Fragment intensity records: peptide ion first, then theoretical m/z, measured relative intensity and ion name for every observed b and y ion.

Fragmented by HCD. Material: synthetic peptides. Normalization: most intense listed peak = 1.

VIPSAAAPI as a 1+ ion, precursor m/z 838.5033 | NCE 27
mz = 213.160 | i = 0.02 | ann = b2
mz = 229.155 | i = 0.27 | ann = y2
mz = 300.192 | i = 0.10 | ann = y3
mz = 468.282 | i = 0.06 | ann = b5
mz = 539.319 | i = 0.31 | ann = b6
mz = 610.356 | i = 1.00 | ann = b7
mz = 626.351 | i = 0.37 | ann = y7

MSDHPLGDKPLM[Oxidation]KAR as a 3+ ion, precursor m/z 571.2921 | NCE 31
mz = 175.119 | i = 0.08 | ann = y1
mz = 219.080 | i = 0.04 | ann = b2
mz = 246.156 | i = 0.03 | ann = y2
mz = 317.689 | i = 0.01 | ann = y5^2
mz = 334.107 | i = 0.03 | ann = b3
mz = 366.215 | i = 0.38 | ann = y6^2
mz = 374.251 | i = 0.05 | ann = y3
mz = 430.263 | i = 0.24 | ann = y7^2
mz = 471.166 | i = 0.30 | ann = b4
mz = 491.227 | i = 0.04 | ann = b9^2
mz = 516.287 | i = 0.11 | ann = y9^2
mz = 521.286 | i = 0.09 | ann = y4
mz = 539.753 | i = 0.05 | ann = b10^2
mz = 568.218 | i = 0.03 | ann = b5
mz = 572.829 | i = 0.12 | ann = y10^2
mz = 596.295 | i = 0.07 | ann = b11^2
mz = 621.355 | i = 1.00 | ann = y11^2
mz = 634.370 | i = 0.07 | ann = y5
mz = 689.885 | i = 0.08 | ann = y12^2
mz = 731.423 | i = 0.27 | ann = y6
mz = 738.324 | i = 0.07 | ann = b7
mz = 747.398 | i = 0.06 | ann = y13^2
mz = 790.914 | i = 0.17 | ann = y14^2
mz = 853.351 | i = 0.20 | ann = b8
mz = 859.518 | i = 0.04 | ann = y7
mz = 981.446 | i = 0.10 | ann = b9
mz = 1031.567 | i = 0.05 | ann = y9
mz = 1144.651 | i = 0.01 | ann = y10
mz = 1241.703 | i = 0.02 | ann = y11

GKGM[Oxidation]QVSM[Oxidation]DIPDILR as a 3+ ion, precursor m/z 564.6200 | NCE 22
mz = 175.119 | i = 0.01 | ann = y1
mz = 186.124 | i = 0.02 | ann = b2
mz = 307.187 | i = 0.23 | ann = y5^2
mz = 309.157 | i = 0.01 | ann = b6^2
mz = 352.673 | i = 0.01 | ann = b7^2
mz = 363.729 | i = 0.01 | ann = y6^2
mz = 390.181 | i = 0.01 | ann = b4
mz = 401.287 | i = 0.02 | ann = y3
mz = 426.191 | i = 0.01 | ann = b8^2
mz = 483.705 | i = 0.20 | ann = b9^2
mz = 494.760 | i = 0.02 | ann = y8^2
mz = 516.314 | i = 0.02 | ann = y4
mz = 518.239 | i = 0.02 | ann = b5
mz = 538.276 | i = 0.02 | ann = y9^2
mz = 540.247 | i = 0.20 | ann = b10^2
mz = 613.367 | i = 1.00 | ann = y5
mz = 617.308 | i = 0.06 | ann = b6
mz = 651.840 | i = 0.01 | ann = y11^2
mz = 702.828 | i = 0.01 | ann = b13^2
mz = 704.340 | i = 0.03 | ann = b7
mz = 725.357 | i = 0.01 | ann = y12^2
mz = 726.451 | i = 0.01 | ann = y6
mz = 841.478 | i = 0.04 | ann = y7
mz = 851.375 | i = 0.01 | ann = b8
mz = 966.402 | i = 0.14 | ann = b9
mz = 988.513 | i = 0.01 | ann = y8
mz = 1075.545 | i = 0.01 | ann = y9
mz = 1079.486 | i = 0.08 | ann = b10

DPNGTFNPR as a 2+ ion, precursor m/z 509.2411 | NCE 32
mz = 175.119 | i = 0.07 | ann = y1
mz = 213.087 | i = 0.21 | ann = b2
mz = 267.145 | i = 0.02 | ann = y4^2
mz = 272.172 | i = 0.56 | ann = y2
mz = 317.669 | i = 0.01 | ann = y5^2
mz = 327.130 | i = 0.06 | ann = b3
mz = 384.151 | i = 0.08 | ann = b4
mz = 386.215 | i = 0.29 | ann = y3
mz = 451.728 | i = 0.28 | ann = y8^2
mz = 485.199 | i = 0.04 | ann = b5
mz = 533.283 | i = 0.68 | ann = y4
mz = 632.267 | i = 0.01 | ann = b6
mz = 634.331 | i = 0.32 | ann = y5
mz = 691.352 | i = 1.00 | ann = y6
mz = 746.310 | i = 0.01 | ann = b7
mz = 805.395 | i = 0.73 | ann = y7
mz = 902.448 | i = 0.01 | ann = y8

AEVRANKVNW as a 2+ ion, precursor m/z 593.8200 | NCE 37
mz = 201.087 | i = 0.23 | ann = b2
mz = 205.097 | i = 0.24 | ann = y1
mz = 319.140 | i = 0.28 | ann = y2
mz = 385.219 | i = 0.09 | ann = b7^2
mz = 434.754 | i = 0.26 | ann = b8^2
mz = 456.257 | i = 0.17 | ann = b4
mz = 491.775 | i = 0.17 | ann = b9^2
mz = 493.780 | i = 0.07 | ann = y8^2
mz = 527.294 | i = 0.06 | ann = b5
mz = 641.337 | i = 0.33 | ann = b6
mz = 769.432 | i = 1.00 | ann = b7
mz = 868.500 | i = 0.42 | ann = b8
mz = 982.543 | i = 0.12 | ann = b9
mz = 986.553 | i = 0.04 | ann = y8

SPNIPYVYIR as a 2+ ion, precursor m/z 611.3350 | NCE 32
mz = 175.119 | i = 0.03 | ann = y1
mz = 185.092 | i = 0.11 | ann = b2
mz = 288.203 | i = 0.01 | ann = y2
mz = 299.135 | i = 0.18 | ann = b3
mz = 405.729 | i = 0.04 | ann = y6^2
mz = 412.219 | i = 0.07 | ann = b4
mz = 451.266 | i = 0.02 | ann = y3
mz = 462.271 | i = 0.01 | ann = y7^2
mz = 550.335 | i = 0.02 | ann = y4
mz = 567.819 | i = 0.01 | ann = y9^2
mz = 713.398 | i = 0.04 | ann = y5
mz = 810.451 | i = 1.00 | ann = y6
mz = 923.535 | i = 0.06 | ann = y7
mz = 1037.578 | i = 0.08 | ann = y8
mz = 1047.551 | i = 0.01 | ann = b9

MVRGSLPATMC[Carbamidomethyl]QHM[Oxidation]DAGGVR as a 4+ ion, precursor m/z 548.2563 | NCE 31
mz = 175.119 | i = 0.11 | ann = y1
mz = 266.139 | i = 0.02 | ann = b5^2
mz = 371.207 | i = 0.13 | ann = b7^2
mz = 388.230 | i = 0.08 | ann = y4
mz = 406.726 | i = 0.06 | ann = b8^2
mz = 426.511 | i = 0.02 | ann = y11^3
mz = 429.698 | i = 0.06 | ann = y8^2
mz = 457.250 | i = 0.02 | ann = b9^2
mz = 459.267 | i = 0.13 | ann = y5
mz = 493.727 | i = 0.03 | ann = y9^2
mz = 516.224 | i = 0.43 | ann = y14^3
mz = 531.271 | i = 0.25 | ann = b5
mz = 573.743 | i = 0.32 | ann = y10^2
mz = 574.294 | i = 0.06 | ann = y6
mz = 639.263 | i = 0.27 | ann = y11^2
mz = 644.355 | i = 1.00 | ann = b6
mz = 689.787 | i = 0.44 | ann = y12^2
mz = 721.330 | i = 0.08 | ann = y7
mz = 725.305 | i = 0.24 | ann = y13^2
mz = 735.344 | i = 0.04 | ann = b13^2
mz = 773.832 | i = 0.15 | ann = y14^2
mz = 812.445 | i = 0.14 | ann = b8
mz = 858.389 | i = 0.07 | ann = y8
mz = 913.492 | i = 0.05 | ann = b9
mz = 986.447 | i = 0.02 | ann = y9

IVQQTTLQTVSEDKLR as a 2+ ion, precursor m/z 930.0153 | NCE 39
mz = 175.119 | i = 0.43 | ann = y1
mz = 213.160 | i = 0.28 | ann = b2
mz = 288.203 | i = 0.13 | ann = y2
mz = 341.218 | i = 0.23 | ann = b3
mz = 416.298 | i = 1.00 | ann = y3
mz = 469.277 | i = 0.03 | ann = b4
mz = 531.325 | i = 0.32 | ann = y4
mz = 570.325 | i = 0.03 | ann = b5
mz = 660.367 | i = 0.10 | ann = y5
mz = 747.400 | i = 0.52 | ann = y6
mz = 786.417 | i = 0.02 | ann = b14^2
mz = 846.468 | i = 0.33 | ann = y7
mz = 947.516 | i = 0.64 | ann = y8
mz = 1075.574 | i = 0.66 | ann = y9
mz = 1188.658 | i = 0.47 | ann = y10
mz = 1289.706 | i = 0.56 | ann = y11
mz = 1328.706 | i = 0.03 | ann = b12
mz = 1390.754 | i = 0.50 | ann = y12
mz = 1518.812 | i = 0.20 | ann = y13
mz = 1646.871 | i = 0.07 | ann = y14

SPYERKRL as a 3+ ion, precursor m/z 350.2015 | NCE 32
mz = 132.102 | i = 0.01 | ann = y1
mz = 185.092 | i = 0.02 | ann = b2
mz = 286.703 | i = 0.07 | ann = y4^2
mz = 288.203 | i = 0.02 | ann = y2
mz = 351.224 | i = 0.10 | ann = y5^2
mz = 381.201 | i = 0.01 | ann = b6^2
mz = 416.298 | i = 0.04 | ann = y3
mz = 432.756 | i = 1.00 | ann = y6^2
mz = 481.283 | i = 0.37 | ann = y7^2
mz = 701.442 | i = 0.01 | ann = y5
mz = 864.505 | i = 0.01 | ann = y6

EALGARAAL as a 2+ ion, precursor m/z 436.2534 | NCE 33
mz = 132.102 | i = 0.10 | ann = y1
mz = 201.087 | i = 0.13 | ann = b2
mz = 203.139 | i = 0.02 | ann = y2
mz = 314.171 | i = 0.01 | ann = b3
mz = 336.214 | i = 0.02 | ann = y7^2
mz = 430.277 | i = 0.07 | ann = y4
mz = 501.314 | i = 0.13 | ann = y5
mz = 558.336 | i = 1.00 | ann = y6
mz = 598.331 | i = 0.01 | ann = b6
mz = 671.420 | i = 0.34 | ann = y7
mz = 740.405 | i = 0.02 | ann = b8
mz = 742.457 | i = 0.05 | ann = y8

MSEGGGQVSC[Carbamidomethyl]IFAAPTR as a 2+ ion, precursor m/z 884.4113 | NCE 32
mz = 175.119 | i = 0.06 | ann = y1
mz = 219.080 | i = 0.05 | ann = b2
mz = 276.167 | i = 0.02 | ann = y2
mz = 348.122 | i = 0.01 | ann = b3
mz = 373.219 | i = 0.46 | ann = y3
mz = 405.144 | i = 0.01 | ann = b4
mz = 444.257 | i = 0.28 | ann = y4
mz = 462.165 | i = 0.02 | ann = b5
mz = 515.294 | i = 0.22 | ann = y5
mz = 519.187 | i = 0.02 | ann = b6
mz = 647.245 | i = 0.06 | ann = b7
mz = 662.362 | i = 0.34 | ann = y6
mz = 746.314 | i = 0.03 | ann = b8
mz = 775.446 | i = 0.13 | ann = y7
mz = 935.477 | i = 0.23 | ann = y8
mz = 1022.509 | i = 1.00 | ann = y9
mz = 1121.577 | i = 0.46 | ann = y10
mz = 1249.636 | i = 0.12 | ann = y11
mz = 1306.657 | i = 0.17 | ann = y12
mz = 1363.679 | i = 0.15 | ann = y13
mz = 1420.700 | i = 0.23 | ann = y14
mz = 1549.743 | i = 0.05 | ann = y15
mz = 1636.775 | i = 0.02 | ann = y16

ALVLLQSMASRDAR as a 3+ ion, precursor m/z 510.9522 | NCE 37
mz = 175.119 | i = 0.13 | ann = y1
mz = 185.128 | i = 0.44 | ann = b2
mz = 246.156 | i = 1.00 | ann = y2
mz = 259.146 | i = 0.01 | ann = y4^2
mz = 284.197 | i = 0.14 | ann = b3
mz = 302.662 | i = 0.01 | ann = y5^2
mz = 338.180 | i = 0.01 | ann = y6^2
mz = 361.183 | i = 0.03 | ann = y3
mz = 397.281 | i = 0.02 | ann = b4
mz = 403.701 | i = 0.02 | ann = y7^2
mz = 447.217 | i = 0.06 | ann = y8^2
mz = 511.246 | i = 0.18 | ann = y9^2
mz = 517.284 | i = 0.01 | ann = y4
mz = 567.788 | i = 0.38 | ann = y10^2
mz = 604.316 | i = 0.01 | ann = y5
mz = 624.330 | i = 0.42 | ann = y11^2
mz = 673.864 | i = 0.34 | ann = y12^2
mz = 675.353 | i = 0.01 | ann = y6
mz = 678.869 | i = 0.01 | ann = b13^2
mz = 730.406 | i = 0.01 | ann = y13^2
mz = 806.394 | i = 0.01 | ann = y7
mz = 893.426 | i = 0.04 | ann = y8
mz = 1021.484 | i = 0.02 | ann = y9
mz = 1134.568 | i = 0.01 | ann = y10